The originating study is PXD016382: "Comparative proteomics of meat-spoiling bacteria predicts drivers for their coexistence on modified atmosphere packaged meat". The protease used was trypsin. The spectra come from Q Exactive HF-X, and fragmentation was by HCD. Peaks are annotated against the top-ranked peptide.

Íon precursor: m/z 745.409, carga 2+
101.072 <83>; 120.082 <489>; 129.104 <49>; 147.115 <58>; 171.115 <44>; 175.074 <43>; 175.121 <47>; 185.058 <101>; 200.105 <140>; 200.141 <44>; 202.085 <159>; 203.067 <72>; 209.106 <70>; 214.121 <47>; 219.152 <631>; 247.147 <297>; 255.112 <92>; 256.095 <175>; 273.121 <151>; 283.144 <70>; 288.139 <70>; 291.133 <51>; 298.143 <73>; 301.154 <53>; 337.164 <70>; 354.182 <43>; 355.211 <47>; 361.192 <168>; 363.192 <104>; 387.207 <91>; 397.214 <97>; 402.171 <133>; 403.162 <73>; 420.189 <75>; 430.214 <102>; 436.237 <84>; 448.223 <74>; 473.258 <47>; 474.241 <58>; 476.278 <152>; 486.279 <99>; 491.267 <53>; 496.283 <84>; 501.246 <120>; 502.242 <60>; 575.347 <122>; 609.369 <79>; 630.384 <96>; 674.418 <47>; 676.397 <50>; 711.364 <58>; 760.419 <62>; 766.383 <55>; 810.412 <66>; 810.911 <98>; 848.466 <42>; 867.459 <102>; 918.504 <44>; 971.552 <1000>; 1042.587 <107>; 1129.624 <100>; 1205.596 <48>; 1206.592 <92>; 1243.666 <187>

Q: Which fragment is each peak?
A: [(147.115, "y1"), (363.192, "y3"), (476.278, "y4"), (575.347, "y5"), (674.418, "y6"), (971.552, "y9"), (486.279, "y9 2+"), (1042.587, "y10"), (1129.624, "y11"), (1243.666, "y12"), (247.147, "b2"), (361.192, "b3"), (448.223, "b4"), (129.104, "y1-H2O"), (430.214, "b4-H2O"), (219.152, "a2"), (171.115, "internal AV"), (202.085, "internal NS"), (214.121, "internal VN"), (255.112, "internal NSA-H2O"), (273.121, "internal NSA"), (283.144, "internal VNS-H2O"), (298.143, "internal APE"), (301.154, "internal VNS"), (397.214, "internal PEAV"), (496.283, "internal PEAVV"), (609.369, "internal PEAVVL"), (120.082, "immonium F")]

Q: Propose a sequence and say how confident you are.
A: FVNSAPEAVVLSEK (firm)